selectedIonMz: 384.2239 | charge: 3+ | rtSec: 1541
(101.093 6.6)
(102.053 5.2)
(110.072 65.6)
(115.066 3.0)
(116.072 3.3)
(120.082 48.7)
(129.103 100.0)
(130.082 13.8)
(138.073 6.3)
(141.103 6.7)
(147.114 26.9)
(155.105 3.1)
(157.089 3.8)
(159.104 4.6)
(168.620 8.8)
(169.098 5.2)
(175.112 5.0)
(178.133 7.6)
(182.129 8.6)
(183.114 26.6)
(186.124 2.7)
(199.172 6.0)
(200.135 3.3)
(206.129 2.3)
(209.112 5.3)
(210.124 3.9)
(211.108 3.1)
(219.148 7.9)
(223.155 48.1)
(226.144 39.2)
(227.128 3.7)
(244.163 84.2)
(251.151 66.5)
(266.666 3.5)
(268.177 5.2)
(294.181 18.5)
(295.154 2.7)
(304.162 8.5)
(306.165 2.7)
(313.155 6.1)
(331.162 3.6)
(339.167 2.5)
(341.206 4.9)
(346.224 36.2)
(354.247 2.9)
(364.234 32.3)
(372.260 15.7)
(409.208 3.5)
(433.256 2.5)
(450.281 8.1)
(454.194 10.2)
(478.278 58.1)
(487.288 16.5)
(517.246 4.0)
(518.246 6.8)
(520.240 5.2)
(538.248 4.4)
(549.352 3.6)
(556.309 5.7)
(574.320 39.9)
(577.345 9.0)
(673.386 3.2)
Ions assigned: [(147.114, "y(1)"), (244.163, "y(2)"), (372.260, "y(3)"), (487.288, "y(4)"), (574.320, "y(5)"), (673.386, "y(6)"), (251.151, "b(2)"), (364.234, "b(3)"), (478.278, "b(4)"), (577.345, "b(5)"), (129.103, "y(1)-H2O"), (556.309, "y(5)-H2O"), (346.224, "b(3)-H2O"), (223.155, "a(2)"), (450.281, "a(4)"), (549.352, "a(5)"), (331.162, "int(SDK)"), (110.072, "immonium H")]
Best hit: HLINVSDKPK
ID confidence: very high
Could also be: nothing close
Modified residues: none; Calculated mass: 1149.6506 Da; Precursor mass error: -0.6 ppm; Share of listed intensity explained: 65%; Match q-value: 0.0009; Neutral mass: 1149.650 Da

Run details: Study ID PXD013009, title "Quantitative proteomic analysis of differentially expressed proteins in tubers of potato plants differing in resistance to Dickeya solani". Species of origin: Solanum tuberosum. Conditions of this sample: material: tuber tissue. Proteins were proteolysed with trypsin. Acquired on Q Exactive.